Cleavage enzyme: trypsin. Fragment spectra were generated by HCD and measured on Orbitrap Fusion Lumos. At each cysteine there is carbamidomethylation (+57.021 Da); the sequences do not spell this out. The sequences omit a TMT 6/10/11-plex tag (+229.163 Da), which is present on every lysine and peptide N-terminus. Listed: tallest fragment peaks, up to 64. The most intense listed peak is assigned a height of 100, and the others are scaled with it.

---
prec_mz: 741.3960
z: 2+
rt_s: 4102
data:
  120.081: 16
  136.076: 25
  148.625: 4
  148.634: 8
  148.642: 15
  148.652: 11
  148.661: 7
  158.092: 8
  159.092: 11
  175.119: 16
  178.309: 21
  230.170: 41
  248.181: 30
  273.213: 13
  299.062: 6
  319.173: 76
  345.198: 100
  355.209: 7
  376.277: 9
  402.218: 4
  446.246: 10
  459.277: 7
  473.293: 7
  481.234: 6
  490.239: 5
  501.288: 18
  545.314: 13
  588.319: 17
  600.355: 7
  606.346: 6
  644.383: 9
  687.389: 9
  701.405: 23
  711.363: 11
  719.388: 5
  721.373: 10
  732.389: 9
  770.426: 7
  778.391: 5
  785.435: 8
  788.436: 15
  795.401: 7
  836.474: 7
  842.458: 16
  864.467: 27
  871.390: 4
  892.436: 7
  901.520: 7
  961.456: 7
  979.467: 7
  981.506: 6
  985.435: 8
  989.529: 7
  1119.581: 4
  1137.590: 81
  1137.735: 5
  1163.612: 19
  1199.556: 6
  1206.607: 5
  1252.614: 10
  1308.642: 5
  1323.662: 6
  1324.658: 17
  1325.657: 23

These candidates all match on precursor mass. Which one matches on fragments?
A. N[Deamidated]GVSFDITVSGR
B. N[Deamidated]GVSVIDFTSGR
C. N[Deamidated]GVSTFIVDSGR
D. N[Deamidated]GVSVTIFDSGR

It is D, N[Deamidated]GVSVTIFDSGR. The matched b and y ions number 9 for A, 11 for B, 9 for C and 13 for D.

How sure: secure, 99%
Peak identities:
- 175.119: y1+
- 319.173: y3+
- 795.401: y7+
- 981.506: y9+
- 1137.590: y11+
- 345.198: b1+
- 402.218: b2+
- 501.288: b3+
- 588.319: b4+
- 687.389: b5+
- 788.436: b6+
- 901.520: b7+
- 1163.612: b9+
- 158.092: y1-NH3+
- 1119.581: y11-H2O+
- 770.426: b6-H2O+
- 473.293: a3+
- 732.389: precursor-H2O++
- 120.081: F immonium
- 230.170: intact tag